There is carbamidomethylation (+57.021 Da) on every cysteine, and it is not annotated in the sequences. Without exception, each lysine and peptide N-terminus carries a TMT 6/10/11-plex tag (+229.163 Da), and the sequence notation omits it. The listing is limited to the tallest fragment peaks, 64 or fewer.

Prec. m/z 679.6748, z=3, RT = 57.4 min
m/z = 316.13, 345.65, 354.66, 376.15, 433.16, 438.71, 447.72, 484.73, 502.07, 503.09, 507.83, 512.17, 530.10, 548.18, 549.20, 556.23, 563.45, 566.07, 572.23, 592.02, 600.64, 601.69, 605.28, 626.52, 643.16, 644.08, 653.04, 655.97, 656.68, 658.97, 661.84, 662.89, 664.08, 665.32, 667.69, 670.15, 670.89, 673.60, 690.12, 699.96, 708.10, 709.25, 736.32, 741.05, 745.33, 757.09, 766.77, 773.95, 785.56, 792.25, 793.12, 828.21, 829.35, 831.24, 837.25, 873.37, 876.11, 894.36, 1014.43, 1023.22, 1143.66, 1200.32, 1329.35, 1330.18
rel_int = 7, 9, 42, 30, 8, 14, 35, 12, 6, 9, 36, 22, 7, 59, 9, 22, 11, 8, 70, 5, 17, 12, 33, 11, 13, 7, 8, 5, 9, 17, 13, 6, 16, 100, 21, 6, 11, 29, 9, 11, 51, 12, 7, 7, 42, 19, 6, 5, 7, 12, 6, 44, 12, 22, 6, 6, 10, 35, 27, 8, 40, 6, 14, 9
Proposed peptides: {"INVSGQWEGECN(+0.98)GK": 0.98}
Elemental formula: C81[13C]8H139N21[15N]2O29S; Theoretical neutral mass: 2036.0039 Da; Precursor mass error: -0.6 ppm; Explained intensity: 76%; Protein's organism: Mus musculus; Precursor neutral mass: 2036.003 Da
Annotated peaks: 665.32 b10++; 572.23 b8++; 548.18 y3; 708.10 y4; 828.21 b6; 354.66 y4++; 745.33 b11++; 1143.66 b8; 507.83 b7++; 447.72 y6++; 894.36 y6; 605.28 y8++; 376.15 y1; 673.60 precursor-H2O+++; 1014.43 b7; 512.17 y7++; 831.24 b13++; 556.23 b3; 600.64 b9++; 1329.35 b10; 643.16 b4; 709.25 y4 iso1; 829.35 b6 iso1; 563.45 b8-H2O++; 690.12 y4-H2O; 1330.18 b10 iso1; 503.09 y7-H2O++; 549.20 y3 iso1; 1023.22 y7; 433.16 y2; 736.32 b11-H2O++; 741.05 y11++; 530.10 y3-H2O; 837.25 y5; 1200.32 b9

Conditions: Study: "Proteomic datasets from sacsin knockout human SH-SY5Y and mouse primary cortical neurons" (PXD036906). The material is from Mus musculus. enzyme=trypsin. Which fragmentation method? CID. Fragment masses are of low resolution, good to about 0.5 m/z.